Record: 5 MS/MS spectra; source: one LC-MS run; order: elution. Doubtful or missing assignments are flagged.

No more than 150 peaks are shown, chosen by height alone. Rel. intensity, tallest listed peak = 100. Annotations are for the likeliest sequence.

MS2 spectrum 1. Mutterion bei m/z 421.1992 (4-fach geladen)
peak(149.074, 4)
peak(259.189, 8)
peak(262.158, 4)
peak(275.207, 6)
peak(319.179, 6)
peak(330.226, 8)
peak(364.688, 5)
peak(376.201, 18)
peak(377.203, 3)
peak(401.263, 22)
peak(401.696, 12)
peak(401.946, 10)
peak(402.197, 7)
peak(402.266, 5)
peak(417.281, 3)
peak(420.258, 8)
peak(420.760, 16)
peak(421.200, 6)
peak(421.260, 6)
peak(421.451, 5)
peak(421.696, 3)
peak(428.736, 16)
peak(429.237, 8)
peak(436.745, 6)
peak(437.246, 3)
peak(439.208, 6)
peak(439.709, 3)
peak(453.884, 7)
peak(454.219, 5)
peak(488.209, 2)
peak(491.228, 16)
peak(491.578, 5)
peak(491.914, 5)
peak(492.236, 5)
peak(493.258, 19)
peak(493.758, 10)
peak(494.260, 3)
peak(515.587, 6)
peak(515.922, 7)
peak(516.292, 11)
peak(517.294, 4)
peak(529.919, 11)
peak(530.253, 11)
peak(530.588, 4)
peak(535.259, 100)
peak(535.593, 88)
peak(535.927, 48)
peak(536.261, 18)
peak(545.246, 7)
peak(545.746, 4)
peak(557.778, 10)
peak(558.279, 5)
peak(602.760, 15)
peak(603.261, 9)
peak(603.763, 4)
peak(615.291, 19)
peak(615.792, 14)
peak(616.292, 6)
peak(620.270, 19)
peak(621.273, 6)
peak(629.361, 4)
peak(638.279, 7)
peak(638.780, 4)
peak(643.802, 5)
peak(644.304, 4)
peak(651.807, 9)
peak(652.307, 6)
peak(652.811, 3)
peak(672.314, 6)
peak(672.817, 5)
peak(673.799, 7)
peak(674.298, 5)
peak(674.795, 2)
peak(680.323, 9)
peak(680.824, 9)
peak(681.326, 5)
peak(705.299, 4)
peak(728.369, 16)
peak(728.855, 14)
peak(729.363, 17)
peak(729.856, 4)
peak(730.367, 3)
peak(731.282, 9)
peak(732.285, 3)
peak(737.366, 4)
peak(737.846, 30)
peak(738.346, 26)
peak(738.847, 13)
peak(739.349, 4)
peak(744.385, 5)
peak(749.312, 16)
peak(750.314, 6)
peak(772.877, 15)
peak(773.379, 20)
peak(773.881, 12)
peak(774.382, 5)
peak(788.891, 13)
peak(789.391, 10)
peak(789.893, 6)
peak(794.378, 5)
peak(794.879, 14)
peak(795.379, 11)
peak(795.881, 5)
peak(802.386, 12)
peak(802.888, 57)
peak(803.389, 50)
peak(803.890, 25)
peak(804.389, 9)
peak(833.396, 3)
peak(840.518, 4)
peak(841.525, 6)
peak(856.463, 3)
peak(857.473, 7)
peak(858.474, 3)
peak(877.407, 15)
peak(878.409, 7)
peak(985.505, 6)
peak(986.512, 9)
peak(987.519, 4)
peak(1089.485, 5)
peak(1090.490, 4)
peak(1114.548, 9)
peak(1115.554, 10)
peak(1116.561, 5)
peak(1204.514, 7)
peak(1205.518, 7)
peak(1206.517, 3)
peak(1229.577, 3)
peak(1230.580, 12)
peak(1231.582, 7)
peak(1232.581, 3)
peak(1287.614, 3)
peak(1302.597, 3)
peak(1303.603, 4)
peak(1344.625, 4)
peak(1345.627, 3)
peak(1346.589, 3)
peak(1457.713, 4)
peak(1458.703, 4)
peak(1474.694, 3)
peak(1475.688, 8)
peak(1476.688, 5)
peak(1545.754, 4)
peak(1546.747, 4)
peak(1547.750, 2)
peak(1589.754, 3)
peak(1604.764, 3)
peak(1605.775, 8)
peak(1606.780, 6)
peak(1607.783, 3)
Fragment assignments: no assignments
Peptide call: not identified

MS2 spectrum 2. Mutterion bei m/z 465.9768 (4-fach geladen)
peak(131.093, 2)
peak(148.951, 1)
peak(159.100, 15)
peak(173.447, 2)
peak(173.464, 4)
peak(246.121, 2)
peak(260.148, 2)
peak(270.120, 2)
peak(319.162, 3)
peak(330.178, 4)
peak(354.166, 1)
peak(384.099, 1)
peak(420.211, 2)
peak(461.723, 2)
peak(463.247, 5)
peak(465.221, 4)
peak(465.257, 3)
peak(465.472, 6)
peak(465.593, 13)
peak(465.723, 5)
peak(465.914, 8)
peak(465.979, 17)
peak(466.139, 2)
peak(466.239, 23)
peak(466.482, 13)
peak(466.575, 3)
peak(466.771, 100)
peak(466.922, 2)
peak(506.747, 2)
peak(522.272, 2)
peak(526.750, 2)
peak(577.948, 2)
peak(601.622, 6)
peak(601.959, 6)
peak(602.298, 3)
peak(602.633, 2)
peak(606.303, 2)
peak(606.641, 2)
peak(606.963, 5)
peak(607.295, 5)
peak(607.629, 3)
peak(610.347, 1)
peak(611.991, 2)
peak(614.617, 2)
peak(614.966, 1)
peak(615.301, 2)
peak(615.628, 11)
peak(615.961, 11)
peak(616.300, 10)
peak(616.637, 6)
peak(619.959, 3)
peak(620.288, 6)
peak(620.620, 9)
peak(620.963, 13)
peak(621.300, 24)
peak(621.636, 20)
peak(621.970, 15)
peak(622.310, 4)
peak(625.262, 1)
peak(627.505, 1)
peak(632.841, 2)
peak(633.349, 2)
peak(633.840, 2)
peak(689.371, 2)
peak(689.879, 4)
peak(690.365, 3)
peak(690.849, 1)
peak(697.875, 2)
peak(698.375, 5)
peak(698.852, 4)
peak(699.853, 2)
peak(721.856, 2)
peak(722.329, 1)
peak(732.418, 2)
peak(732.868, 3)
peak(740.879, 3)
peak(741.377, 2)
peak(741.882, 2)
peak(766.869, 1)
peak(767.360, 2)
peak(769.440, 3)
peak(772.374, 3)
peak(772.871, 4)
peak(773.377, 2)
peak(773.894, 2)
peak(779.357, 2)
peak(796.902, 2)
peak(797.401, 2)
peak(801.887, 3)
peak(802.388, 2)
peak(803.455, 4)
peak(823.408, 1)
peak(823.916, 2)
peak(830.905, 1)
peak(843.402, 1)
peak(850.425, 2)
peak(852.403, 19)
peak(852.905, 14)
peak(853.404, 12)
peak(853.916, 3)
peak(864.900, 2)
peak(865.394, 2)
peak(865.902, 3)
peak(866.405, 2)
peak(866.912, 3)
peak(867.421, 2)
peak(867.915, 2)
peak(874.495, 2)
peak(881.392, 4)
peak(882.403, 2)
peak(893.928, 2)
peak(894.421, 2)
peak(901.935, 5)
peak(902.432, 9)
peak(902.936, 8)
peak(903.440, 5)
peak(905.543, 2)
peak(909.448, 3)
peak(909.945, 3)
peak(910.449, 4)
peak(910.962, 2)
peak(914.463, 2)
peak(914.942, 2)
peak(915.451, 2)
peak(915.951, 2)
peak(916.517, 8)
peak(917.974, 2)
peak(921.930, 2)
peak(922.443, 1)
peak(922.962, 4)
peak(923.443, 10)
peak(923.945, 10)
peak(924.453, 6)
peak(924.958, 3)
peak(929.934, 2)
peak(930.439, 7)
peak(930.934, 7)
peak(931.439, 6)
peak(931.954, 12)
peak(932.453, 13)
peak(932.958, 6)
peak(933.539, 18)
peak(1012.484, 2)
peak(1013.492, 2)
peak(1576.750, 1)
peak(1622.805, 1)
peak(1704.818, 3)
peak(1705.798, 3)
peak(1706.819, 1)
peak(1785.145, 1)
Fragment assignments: no assignments
Peptide call: no confident match

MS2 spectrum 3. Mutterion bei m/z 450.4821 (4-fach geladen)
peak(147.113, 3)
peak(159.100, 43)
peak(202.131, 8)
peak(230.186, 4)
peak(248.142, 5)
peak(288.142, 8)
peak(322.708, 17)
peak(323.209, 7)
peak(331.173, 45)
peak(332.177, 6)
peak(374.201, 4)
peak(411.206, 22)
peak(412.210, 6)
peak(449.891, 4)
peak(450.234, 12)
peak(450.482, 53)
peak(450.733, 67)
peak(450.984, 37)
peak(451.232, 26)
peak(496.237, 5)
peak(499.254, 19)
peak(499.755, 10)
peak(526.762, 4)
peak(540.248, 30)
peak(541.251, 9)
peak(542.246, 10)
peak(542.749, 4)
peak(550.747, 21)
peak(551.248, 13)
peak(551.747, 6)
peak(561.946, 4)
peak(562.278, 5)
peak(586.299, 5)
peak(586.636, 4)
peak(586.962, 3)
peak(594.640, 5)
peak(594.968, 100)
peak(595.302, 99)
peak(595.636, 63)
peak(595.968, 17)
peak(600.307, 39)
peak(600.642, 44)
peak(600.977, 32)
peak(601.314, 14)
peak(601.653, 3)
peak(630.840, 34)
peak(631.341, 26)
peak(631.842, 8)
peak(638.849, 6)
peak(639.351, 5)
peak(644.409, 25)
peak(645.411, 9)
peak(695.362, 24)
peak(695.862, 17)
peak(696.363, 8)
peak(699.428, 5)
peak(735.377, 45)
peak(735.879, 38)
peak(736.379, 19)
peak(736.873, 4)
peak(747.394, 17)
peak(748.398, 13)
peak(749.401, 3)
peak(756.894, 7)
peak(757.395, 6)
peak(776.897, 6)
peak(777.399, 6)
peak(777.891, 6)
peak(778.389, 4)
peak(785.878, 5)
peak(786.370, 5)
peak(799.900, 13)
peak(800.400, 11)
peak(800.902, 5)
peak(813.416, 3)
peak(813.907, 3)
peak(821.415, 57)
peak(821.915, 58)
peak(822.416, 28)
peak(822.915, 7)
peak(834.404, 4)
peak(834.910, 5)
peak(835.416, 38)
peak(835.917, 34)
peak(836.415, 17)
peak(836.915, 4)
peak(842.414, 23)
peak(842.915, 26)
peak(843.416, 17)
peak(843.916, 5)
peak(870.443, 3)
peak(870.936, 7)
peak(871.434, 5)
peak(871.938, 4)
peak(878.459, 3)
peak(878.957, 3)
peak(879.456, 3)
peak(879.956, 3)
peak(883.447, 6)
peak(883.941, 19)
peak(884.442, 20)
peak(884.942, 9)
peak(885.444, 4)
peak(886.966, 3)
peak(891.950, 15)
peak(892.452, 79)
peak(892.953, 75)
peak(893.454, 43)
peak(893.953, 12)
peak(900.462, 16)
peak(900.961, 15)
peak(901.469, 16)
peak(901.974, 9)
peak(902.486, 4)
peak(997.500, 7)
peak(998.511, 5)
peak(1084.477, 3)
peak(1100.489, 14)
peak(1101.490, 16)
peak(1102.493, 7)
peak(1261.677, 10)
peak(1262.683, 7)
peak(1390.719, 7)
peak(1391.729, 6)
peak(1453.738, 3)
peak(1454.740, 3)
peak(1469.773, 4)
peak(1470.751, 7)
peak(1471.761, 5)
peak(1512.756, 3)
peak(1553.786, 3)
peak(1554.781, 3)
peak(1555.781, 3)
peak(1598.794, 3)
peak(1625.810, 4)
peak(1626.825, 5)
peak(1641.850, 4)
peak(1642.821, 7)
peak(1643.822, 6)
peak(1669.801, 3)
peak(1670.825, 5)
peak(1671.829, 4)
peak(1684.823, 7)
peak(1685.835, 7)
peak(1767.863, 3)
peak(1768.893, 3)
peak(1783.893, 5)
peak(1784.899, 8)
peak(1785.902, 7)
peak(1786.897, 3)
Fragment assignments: no assignments
Peptide call: no confident match

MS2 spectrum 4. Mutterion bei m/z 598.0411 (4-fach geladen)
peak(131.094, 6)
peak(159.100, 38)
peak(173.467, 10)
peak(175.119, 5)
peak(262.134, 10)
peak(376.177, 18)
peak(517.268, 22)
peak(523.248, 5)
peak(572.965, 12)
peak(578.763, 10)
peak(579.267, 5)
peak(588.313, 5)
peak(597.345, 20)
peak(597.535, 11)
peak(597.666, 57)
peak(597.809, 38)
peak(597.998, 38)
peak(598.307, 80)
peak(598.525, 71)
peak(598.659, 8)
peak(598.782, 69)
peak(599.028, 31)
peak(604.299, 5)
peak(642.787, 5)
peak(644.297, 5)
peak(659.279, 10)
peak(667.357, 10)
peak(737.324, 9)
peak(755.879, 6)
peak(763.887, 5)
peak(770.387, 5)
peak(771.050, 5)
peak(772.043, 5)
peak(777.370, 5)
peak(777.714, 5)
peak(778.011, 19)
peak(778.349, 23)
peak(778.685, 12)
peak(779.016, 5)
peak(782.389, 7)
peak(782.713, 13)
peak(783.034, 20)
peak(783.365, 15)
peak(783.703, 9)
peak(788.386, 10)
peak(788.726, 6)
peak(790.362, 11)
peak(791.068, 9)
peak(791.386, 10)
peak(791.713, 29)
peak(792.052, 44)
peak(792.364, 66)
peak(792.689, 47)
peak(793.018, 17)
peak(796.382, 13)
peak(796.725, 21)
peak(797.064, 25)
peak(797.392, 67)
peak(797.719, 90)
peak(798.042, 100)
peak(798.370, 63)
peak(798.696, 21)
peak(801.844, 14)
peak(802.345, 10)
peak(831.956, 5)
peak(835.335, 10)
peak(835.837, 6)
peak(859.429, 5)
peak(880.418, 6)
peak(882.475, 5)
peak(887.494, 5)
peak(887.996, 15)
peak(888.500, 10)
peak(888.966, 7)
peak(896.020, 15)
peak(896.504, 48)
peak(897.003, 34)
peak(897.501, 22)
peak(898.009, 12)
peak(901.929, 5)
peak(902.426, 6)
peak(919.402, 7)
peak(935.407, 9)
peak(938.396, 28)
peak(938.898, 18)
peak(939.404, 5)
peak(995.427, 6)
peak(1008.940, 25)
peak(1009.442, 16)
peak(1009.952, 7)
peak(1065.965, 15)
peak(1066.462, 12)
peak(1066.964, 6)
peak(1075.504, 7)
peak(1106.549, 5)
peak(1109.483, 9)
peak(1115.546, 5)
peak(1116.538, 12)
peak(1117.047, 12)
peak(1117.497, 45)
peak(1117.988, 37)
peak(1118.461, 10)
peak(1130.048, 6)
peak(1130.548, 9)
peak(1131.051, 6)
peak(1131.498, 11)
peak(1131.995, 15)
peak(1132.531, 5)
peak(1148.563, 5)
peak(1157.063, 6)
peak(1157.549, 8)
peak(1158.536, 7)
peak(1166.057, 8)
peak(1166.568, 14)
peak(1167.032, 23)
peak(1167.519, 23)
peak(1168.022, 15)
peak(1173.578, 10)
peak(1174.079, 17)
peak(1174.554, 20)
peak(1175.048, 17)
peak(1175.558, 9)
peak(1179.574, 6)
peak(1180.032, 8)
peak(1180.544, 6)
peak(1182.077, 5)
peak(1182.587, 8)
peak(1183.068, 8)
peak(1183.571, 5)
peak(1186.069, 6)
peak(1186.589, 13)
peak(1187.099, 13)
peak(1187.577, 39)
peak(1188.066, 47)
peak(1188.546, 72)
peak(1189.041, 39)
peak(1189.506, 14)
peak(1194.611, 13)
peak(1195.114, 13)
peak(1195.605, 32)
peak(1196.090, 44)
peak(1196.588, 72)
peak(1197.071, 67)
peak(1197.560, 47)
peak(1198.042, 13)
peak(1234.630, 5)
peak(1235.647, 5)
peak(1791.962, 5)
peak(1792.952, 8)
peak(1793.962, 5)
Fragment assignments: no assignments
Peptide call: unassigned

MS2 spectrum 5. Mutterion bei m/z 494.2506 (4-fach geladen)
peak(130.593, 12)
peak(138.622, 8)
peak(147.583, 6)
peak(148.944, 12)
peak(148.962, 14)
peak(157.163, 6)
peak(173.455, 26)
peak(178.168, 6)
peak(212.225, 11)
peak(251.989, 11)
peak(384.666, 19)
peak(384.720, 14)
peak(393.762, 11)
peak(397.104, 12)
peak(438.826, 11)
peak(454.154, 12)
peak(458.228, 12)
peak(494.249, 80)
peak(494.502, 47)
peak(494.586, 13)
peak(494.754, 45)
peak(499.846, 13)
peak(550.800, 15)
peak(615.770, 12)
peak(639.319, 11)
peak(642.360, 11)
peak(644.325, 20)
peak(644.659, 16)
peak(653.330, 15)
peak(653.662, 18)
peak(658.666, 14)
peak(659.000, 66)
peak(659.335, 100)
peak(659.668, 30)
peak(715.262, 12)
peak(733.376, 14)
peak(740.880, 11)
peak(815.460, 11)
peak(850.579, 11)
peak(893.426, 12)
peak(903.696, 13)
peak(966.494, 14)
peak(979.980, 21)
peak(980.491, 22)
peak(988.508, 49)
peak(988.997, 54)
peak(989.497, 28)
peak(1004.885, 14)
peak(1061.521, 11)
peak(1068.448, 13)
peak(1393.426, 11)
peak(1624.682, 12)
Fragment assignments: no assignments
Peptide call: no peptide assigned

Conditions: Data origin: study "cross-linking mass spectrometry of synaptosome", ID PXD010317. Derived from Mus musculus. Cross-linking mass spectrometry with the MS-cleavable cross-linker DSSO was used to map protein-protein interactions and complex architecture in synaptosome and microsome fractions from mouse hippocampus and cerebellum. Each preparation was fractionated by strong cation exchange and the later, higher-charged fractions were analysed by LC-MS. Sample details: run type: fraction series; strain: C57BL/6; material: hippocampus; extract: synaptosome fraction; treatment: DSSO cross-linking; fraction: SCX fraction 17. The proteins underwent trypsin digestion. Measured on LTQ Orbitrap Elite (ETD).